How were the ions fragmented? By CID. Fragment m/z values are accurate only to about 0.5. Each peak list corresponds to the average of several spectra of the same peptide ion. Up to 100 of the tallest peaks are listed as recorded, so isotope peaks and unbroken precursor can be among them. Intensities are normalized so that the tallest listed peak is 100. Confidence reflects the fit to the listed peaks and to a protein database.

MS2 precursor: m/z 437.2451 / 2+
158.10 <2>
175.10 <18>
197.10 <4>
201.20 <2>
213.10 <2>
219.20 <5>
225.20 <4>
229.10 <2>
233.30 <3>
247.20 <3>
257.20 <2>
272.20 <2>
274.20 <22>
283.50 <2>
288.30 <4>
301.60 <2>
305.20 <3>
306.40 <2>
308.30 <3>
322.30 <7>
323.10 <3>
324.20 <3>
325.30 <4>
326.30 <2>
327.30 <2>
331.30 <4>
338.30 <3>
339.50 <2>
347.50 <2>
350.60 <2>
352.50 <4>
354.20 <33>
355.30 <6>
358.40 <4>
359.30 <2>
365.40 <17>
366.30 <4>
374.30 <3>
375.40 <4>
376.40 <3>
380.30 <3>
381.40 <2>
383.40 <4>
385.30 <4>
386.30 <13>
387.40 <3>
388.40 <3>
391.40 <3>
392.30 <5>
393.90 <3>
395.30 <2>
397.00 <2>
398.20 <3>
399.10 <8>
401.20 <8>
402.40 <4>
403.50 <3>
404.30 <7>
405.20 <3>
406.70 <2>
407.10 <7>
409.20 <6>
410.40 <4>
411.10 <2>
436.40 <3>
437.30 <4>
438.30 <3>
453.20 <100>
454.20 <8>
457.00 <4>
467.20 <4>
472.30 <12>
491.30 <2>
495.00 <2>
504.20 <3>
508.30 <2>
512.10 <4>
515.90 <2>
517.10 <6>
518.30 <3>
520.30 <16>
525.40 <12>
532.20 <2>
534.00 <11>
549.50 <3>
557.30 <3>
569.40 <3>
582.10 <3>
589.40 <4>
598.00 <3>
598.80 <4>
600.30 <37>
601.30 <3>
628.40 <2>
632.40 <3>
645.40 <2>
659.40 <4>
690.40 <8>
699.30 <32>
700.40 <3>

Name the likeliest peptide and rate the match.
{"E[-18.0106]LEVFVR": "98%"}

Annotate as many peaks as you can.
453.20 b_4, 600.30 b_5, 354.20 b_3, 699.30 b_6, 274.20 y_2, 175.10 y_1, 520.30 y_4, 454.20 b_4 M+1, 355.30 b_3 M+1, 225.20 b_2, 197.10 a_2, 601.30 b_5 M+1, 700.40 b_6 M+1

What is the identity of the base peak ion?
That's b_4 at m/z 453.20, in other words the first 4 residues (ELEV), charge 1+.

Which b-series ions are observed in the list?
b2, b3, b4, b5 and b6.

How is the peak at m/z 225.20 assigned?
The peak at m/z 225.20 belongs to b_2, i.e. the first 2 residues (EL), charge 1+.